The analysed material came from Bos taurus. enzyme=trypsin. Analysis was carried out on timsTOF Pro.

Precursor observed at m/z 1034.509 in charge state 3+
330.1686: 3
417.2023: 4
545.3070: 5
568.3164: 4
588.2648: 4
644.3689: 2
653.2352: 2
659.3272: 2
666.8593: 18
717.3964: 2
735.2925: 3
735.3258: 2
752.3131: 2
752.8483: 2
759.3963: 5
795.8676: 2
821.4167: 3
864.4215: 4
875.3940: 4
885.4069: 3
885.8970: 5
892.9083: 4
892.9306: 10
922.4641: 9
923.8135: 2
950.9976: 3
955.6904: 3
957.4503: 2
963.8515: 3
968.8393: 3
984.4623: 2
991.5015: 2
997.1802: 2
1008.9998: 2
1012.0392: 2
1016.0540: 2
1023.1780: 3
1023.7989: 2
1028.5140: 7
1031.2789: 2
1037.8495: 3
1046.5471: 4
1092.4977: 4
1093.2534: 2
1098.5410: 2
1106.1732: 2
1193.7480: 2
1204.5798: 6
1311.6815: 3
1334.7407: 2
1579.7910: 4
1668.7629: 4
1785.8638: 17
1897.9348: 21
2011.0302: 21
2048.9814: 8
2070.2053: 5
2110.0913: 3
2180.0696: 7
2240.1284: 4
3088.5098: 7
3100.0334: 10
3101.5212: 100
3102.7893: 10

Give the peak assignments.
b3 (330.17), b4 (417.20), y4 (545.31), b6 (588.26), y5 (644.37), y11 2+ (666.86), y12 2+ (717.40), b7 (735.33), y6 (759.40), y14 2+ (864.42), y15 2+ (892.93), y7 (922.46), prec-H2O 3+ (1028.51), y18-H2O 2+ (1046.55), b11 (1204.58), b15 (1668.76), y16 (1897.93), y17 (2011.03), b19-H2O (2048.98), y18 (2110.09), b20 (2180.07), prec (3101.52)

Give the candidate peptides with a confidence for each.
SELSGNFEQVILGM[Oxidation]M[Oxidation]TPTVLYDVQELR 0.99

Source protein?
Annexin A4 (ANXA4, P13214), residues 70 to 96.

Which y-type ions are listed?
y4, y5, y6, y7, y11, y12, y14, y15, y16, y17 and y18.

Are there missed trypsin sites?
None present.